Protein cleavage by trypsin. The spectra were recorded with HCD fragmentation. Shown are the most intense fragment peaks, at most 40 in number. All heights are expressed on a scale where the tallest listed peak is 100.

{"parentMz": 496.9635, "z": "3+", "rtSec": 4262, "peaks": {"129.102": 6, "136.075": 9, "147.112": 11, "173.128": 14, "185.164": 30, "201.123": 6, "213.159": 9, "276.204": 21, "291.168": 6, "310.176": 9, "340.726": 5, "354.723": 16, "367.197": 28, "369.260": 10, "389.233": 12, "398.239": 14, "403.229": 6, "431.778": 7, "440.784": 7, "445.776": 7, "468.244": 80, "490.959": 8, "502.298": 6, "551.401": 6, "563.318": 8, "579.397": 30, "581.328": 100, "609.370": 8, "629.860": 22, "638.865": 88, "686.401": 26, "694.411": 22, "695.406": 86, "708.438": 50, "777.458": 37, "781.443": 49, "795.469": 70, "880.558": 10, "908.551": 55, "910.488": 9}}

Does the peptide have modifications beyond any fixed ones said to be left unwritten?
No reportable modification.

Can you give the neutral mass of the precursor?
1487.869 Da, where the mass equals 3 times (m/z − 1.00728).

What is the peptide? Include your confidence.
VIRPLESLLTGYK, very strong, 99%

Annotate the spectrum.
  129.102 y(1)-H2O
  136.075 immonium Y
  147.112 y(1)
  173.128 int(SL-CO)
  185.164 a(2)
  201.123 int(SL)
  213.159 b(2)
  291.168 y(5)²⁺
  310.176 y(2)
  354.723 b(6)²⁺
  367.197 y(3)
  369.260 b(3)
  389.233 b(7)-H2O²⁺
  398.239 b(7)²⁺
  445.776 b(8)-H2O²⁺
  468.244 y(4)
  490.959 prec-H2O³⁺
  551.401 a(5)
  563.318 y(5)-H2O
  579.397 b(5)
  581.328 y(5)
  629.860 y(11)-H2O²⁺
  638.865 y(11)²⁺
  686.401 y(12)-H2O²⁺
  694.411 y(6)
  695.406 y(12)²⁺
  708.438 b(6)
  777.458 b(7)-H2O
  781.443 y(7)
  795.469 b(7)
  880.558 a(8)
  908.551 b(8)
  910.488 y(8)